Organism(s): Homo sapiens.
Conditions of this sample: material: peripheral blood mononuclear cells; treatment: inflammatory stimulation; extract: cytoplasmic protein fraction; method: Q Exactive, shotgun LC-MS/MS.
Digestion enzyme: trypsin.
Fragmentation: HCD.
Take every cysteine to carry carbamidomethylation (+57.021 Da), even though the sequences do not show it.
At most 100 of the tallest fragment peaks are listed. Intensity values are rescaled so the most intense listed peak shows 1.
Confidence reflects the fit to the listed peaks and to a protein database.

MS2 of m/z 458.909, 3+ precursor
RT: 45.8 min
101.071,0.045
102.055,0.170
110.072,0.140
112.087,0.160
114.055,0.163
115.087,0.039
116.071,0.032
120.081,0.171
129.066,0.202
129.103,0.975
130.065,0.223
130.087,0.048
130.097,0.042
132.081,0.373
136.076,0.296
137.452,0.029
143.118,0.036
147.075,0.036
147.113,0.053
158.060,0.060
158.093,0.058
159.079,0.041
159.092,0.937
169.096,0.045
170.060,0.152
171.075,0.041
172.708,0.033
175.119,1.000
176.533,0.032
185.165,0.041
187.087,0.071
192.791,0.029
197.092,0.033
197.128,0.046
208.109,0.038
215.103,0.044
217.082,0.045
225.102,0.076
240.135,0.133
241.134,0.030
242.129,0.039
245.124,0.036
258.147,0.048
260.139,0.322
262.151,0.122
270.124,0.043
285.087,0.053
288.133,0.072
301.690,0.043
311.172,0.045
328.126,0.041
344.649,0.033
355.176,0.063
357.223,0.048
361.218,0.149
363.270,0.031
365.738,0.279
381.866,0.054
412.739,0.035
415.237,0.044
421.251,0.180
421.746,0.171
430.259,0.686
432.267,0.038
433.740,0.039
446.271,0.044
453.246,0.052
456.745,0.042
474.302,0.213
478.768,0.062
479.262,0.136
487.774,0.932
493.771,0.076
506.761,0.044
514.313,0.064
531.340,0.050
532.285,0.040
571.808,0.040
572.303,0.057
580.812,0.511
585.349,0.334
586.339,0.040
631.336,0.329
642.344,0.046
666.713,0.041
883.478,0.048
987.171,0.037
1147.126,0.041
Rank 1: [+42.0106]-ATWDEKAVTRR (prob. 99%)
Elemental formula: C59H95N19O19; Calculated mass: 1373.7052 Da; Intensity explained: 58%; Bond coverage: 9 of 10; Protein: Voltage-gated hydrogen channel 1 (HVCN1, Q96D96); Location: 2-12; Organism: Homo sapiens; Residues the ladder does not order: T9-R10
Explained peaks: immonium E = 102.06; immonium R-NH3 = 112.09; b1 = 114.06; y1-NH3 = 158.09; immonium W = 159.09; y1 = 175.12; b2-H2O = 197.09; b2 = 215.10; internal-EK-H2O = 240.14; internal-EK = 258.15; internal-TW-CO = 260.14; internal-TW-H2O = 270.12; internal-TW = 288.13; y5 2+ = 301.69; y6-NH3 2+ = 357.22; y6 2+ = 365.74; y7-H2O 2+ = 421.25; y7-NH3 2+ = 421.75; y7 2+ = 430.26; y3 = 432.27; y8-H2O 2+ = 478.77; y8-NH3 2+ = 479.26; y8 2+ = 487.77; y4-NH3 = 514.31; y4 = 531.34; y9-H2O 2+ = 571.81; y9-NH3 2+ = 572.30; y9 2+ = 580.81; y5-NH3 = 585.35; y10 2+ = 631.34